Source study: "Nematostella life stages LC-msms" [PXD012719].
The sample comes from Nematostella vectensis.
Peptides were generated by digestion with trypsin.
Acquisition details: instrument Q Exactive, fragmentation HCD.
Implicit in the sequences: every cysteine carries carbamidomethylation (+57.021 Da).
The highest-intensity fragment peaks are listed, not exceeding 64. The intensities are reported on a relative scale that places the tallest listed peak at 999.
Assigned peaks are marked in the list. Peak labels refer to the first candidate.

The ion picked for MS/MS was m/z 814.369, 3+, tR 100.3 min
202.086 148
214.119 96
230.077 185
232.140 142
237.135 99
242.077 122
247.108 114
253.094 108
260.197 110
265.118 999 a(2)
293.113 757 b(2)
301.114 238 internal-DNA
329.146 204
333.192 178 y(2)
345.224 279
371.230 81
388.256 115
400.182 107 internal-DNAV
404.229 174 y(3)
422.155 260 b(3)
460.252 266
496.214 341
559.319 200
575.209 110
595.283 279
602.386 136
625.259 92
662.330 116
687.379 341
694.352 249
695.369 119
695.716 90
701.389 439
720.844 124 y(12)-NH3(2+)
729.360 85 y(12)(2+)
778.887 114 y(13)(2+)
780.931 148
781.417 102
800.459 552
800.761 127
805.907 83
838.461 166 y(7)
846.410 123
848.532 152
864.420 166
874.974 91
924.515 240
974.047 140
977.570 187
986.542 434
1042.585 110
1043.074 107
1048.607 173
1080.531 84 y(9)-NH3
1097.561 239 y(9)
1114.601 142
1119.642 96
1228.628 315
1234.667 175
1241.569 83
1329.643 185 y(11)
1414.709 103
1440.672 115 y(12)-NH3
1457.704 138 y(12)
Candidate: YEEYDNAVQTMMQHPTVAWK
How sure: almost certain
Chemical formula: C108H157N27O34S2; Calculated mass: 2440.0828 Da; Cleavages seen: 9 of 19; Protein's organism: Nematostella vectensis; Neutral mass: 2440.085 Da; Order not shown by the fragments: Y1-E2, Y4-A7, T10-M11, M12-Q13, H14-V17, W19-K20